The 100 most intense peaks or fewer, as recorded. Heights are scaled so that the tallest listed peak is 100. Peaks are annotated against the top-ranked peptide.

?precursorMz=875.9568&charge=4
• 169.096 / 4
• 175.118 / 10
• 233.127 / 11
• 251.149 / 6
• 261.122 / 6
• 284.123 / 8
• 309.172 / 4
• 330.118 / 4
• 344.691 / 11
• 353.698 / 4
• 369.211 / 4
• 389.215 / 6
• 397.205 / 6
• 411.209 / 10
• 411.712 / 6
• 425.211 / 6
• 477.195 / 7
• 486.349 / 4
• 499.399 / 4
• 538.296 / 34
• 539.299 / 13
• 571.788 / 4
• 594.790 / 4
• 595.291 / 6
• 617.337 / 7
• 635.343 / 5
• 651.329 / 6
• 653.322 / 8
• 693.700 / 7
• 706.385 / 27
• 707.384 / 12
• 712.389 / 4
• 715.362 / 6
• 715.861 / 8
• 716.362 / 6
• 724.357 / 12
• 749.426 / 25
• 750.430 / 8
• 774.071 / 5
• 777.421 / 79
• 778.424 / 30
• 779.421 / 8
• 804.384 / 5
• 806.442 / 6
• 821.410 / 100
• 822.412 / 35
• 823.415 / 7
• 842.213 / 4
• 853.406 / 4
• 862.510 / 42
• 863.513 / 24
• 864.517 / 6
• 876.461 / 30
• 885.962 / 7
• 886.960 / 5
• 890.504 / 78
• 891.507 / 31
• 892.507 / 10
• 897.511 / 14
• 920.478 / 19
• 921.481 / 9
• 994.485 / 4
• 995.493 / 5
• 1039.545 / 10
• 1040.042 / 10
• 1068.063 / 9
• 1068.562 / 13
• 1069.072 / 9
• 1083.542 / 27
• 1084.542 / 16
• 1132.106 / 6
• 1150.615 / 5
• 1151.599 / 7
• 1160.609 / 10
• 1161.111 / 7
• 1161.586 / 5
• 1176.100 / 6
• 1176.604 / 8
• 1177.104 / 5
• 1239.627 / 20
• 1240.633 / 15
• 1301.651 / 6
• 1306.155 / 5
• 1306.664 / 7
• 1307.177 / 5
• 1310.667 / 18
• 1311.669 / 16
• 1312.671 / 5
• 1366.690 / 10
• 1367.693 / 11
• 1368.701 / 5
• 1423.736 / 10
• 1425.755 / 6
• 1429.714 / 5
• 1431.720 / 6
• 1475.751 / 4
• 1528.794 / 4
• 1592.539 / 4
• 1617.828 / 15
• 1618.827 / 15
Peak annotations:
169.10  int. PA
175.12  y1
233.13  int. PY-CO
251.15  int. IH
261.12  int. PY
284.12  int. PAD
309.17  b5-H2O++
344.69  b6-H2O++
353.70  b6++
389.22  b7++
397.21  int. PADI
411.21  y7++
411.71  y7++ isotope
425.21  y3
477.20  int. PYTN(deam)
538.30  y4
539.30  y4 isotope
617.34  b5-H2O
635.34  b5
653.32  y5
706.39  b6
707.38  b6 isotope
724.36  y6
749.43  a7
750.43  a7 isotope
777.42  b7
778.42  b7 isotope
779.42  b7 2nd isotope
804.38  y7-NH3
821.41  y7
822.41  y7 isotope
823.42  y7 2nd isotope
862.51  a8
863.51  a8 isotope
864.52  a8 2nd isotope
885.96  b16++
890.50  b8
891.51  b8 isotope
892.51  b8 2nd isotope
920.48  y8
921.48  y8 isotope
1039.55  b19++
1040.04  b19++ isotope
1068.06  y20++
1068.56  y20++ isotope
1069.07  y20++ 2nd isotope
1083.54  y9
1084.54  y9 isotope
1150.62  b10
1151.60  b22-NH3++
1176.10  y22++
1176.60  y22++ isotope
1177.10  y22++ 2nd isotope
1239.63  y11
1240.63  y11 isotope
1306.16  y24++
1306.66  y24++ isotope
1310.67  y12
1311.67  y12 isotope
1312.67  y12 2nd isotope
1366.69  b12
1367.69  b12 isotope
1368.70  b12 2nd isotope
1475.75  y28-NH3++
1617.83  y15
1618.83  y15 isotope
Top candidate: RYTITAALPYTN(deam)GPIHIGHLAGVYVPADIYSR (prob. 90%)
Modifications: deamidation on N12 | Chemical formula: C162H246N42O45 | Calculated monoisotopic mass: 3499.8252 Da | Precursor mass error: -7.7 ppm | Explained intensity: 82% | Bond coverage: 19 of 31 | Protein's organism: Flavobacterium johnsoniae | Neutral mass: 3499.798 Da | Residues the ladder does not order: R1-T5, P9-Y10, T11-N12, G13-H16, G18-H19, G22-V23, Y30-S31

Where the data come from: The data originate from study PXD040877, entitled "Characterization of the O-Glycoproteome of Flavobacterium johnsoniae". Material from Flavobacterium johnsoniae UW101 was analysed. Recorded for this sample: strain: UW101; material: soluble fraction; extract: SDS-PAGE gel bands, trypsin digest. Proteolysis was carried out with trypsin. The mass spectrometer used for acquisition was Orbitrap Fusion Lumos.